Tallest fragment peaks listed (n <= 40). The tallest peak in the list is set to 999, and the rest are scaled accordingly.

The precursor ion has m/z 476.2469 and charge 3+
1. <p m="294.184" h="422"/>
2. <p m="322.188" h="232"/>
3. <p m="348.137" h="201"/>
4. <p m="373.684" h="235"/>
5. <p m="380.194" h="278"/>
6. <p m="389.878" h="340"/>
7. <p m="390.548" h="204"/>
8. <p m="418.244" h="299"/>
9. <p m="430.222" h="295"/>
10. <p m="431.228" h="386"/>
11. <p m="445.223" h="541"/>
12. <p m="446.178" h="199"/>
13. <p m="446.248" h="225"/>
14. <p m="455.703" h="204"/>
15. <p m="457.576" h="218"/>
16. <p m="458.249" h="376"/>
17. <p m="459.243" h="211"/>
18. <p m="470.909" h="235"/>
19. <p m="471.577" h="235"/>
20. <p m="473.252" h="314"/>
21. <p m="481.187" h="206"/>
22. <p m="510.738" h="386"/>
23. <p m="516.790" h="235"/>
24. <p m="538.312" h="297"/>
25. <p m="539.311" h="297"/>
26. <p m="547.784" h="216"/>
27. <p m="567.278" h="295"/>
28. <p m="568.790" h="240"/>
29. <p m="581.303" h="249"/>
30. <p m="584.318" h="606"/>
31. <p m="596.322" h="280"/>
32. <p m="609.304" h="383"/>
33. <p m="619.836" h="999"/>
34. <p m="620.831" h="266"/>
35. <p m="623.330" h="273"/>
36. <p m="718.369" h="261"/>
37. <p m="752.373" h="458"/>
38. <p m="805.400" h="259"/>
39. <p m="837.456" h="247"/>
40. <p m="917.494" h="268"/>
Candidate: GMAHLLEHMLFK
Match confidence: 0.99
Formula: C65H103N17O15S2; Mass error: -5.1 ppm; Matched intensity: 45%; Residues the ladder does not order: G1-M2, H4-L5, F11-K12
Labelled peaks: 294.18: y2, 322.19: internal-AHL, 380.19: internal-LEH, 389.88: y9+++, 445.22: b8++, 459.24: y7++, 510.74: b9++, 538.31: y4, 567.28: b10++, 584.32: y9++, 619.84: y10++, 623.33: b6, 752.37: b7, 917.49: y7

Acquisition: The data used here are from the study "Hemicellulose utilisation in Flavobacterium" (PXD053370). Source species: Flavobacterium sp. F52. The sample: material: whole cells; medium: minimal A medium with glucose. Proteolytic enzyme: trypsin. The measurements were made on Orbitrap Fusion.